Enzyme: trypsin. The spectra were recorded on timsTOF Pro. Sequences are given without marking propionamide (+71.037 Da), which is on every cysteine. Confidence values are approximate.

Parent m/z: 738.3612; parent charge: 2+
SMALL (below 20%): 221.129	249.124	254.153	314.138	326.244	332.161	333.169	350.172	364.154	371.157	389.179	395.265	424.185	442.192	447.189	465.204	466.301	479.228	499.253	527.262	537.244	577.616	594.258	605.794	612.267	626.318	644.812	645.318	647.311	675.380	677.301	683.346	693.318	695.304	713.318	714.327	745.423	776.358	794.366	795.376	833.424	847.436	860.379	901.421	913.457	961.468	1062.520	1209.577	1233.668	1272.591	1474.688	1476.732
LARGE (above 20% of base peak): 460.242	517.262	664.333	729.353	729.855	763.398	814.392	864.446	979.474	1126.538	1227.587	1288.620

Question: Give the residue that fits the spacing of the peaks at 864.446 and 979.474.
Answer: The gap is 115.028, which matches aspartate (D), residue mass 115.027.

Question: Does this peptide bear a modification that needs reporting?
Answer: No, nothing to report.

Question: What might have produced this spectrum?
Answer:
1. TFTFDTVFGPESK: 99%

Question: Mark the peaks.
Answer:
  221.13 a2
  249.12 b2
  332.16 b3-H2O
  350.17 b3
  364.15 int TFD
  371.16 int GPES
  460.24 y4
  479.23 b4-H2O
  499.25 y5-H2O
  517.26 y5
  594.26 b5-H2O
  605.79 y11-NH3++
  612.27 b5
  647.31 y6-NH3
  664.33 y6
  695.30 b6-H2O
  713.32 b6
  729.35 precursor-H2O++
  729.86 precursor-H2O++ isotope
  763.40 y7
  794.37 b7-H2O
  864.45 y8
  961.47 y9-H2O
  979.47 y9
  1126.54 y10
  1209.58 y11-H2O
  1227.59 y11

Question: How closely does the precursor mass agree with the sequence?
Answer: With a calculated m/z of 738.3563, the error comes to +6.7 ppm.

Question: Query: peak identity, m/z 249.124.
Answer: Ion: b2. m/z: 249.124. Corresponds to the first 2 residues (TF), charge 1+.